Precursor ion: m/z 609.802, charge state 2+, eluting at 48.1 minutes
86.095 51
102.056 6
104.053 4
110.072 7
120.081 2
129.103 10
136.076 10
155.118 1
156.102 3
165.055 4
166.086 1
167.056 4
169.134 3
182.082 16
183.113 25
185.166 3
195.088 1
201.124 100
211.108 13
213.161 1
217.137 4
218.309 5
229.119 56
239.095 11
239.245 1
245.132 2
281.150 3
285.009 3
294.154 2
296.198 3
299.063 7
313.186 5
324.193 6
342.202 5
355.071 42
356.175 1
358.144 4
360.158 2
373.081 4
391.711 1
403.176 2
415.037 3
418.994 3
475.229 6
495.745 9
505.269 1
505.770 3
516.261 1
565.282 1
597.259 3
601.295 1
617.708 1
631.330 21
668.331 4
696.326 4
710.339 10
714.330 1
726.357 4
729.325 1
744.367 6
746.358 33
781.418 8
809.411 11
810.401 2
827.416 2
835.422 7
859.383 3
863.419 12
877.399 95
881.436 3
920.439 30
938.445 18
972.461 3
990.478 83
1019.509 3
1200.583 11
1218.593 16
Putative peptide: EVIMDRHGVY
Confidence: 0.99
Modified residues: none
Molecular formula: C53H83N15O16S
Calculated monoisotopic mass: 1217.5863 Da
Share of listed intensity explained: 75%
Bond coverage: 8 of 9
Protein: E3 ubiquitin-protein ligase TRIM63 (TRIM63, Q969Q1)
Organism: Homo sapiens
Peak identities: [(86.095, "imm(L/I)"), (102.056, "a1"), (104.053, "imm(M)"), (110.072, "imm(H)"), (136.076, "imm(Y)"), (182.082, "y1"), (185.166, "VI-CO internal"), (195.088, "HG internal"), (201.124, "a2"), (211.108, "b2-H2O"), (213.161, "VI internal"), (217.137, "IM-CO internal"), (229.119, "b2"), (245.132, "IM internal"), (281.150, "y2"), (294.154, "HGV internal"), (324.193, "b3-H2O"), (342.202, "b3"), (360.158, "IMD internal"), (403.176, "MDR internal"), (475.229, "y4"), (495.745, "y8^2"), (516.261, "IMDR internal"), (601.295, "precursor-NH3^2"), (631.330, "y5"), (726.357, "b6-H2O"), (729.325, "y6-NH3"), (744.367, "b6"), (746.358, "y6"), (859.383, "y7-H2O"), (863.419, "b7-H2O"), (877.399, "y7"), (881.436, "b7"), (920.439, "b8-H2O"), (938.445, "b8"), (972.461, "y8-H2O"), (990.478, "y8"), (1019.509, "b9-H2O"), (1218.593, "precursor")]

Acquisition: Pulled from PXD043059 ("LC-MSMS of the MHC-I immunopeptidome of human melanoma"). Origin (species): Homo sapiens. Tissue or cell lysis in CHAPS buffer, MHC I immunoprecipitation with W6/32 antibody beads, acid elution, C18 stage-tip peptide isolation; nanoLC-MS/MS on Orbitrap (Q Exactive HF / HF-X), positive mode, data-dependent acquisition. Conditions of this sample: extract: MHC class I immunoprecipitated peptides. These are peptides measured without any protease digest.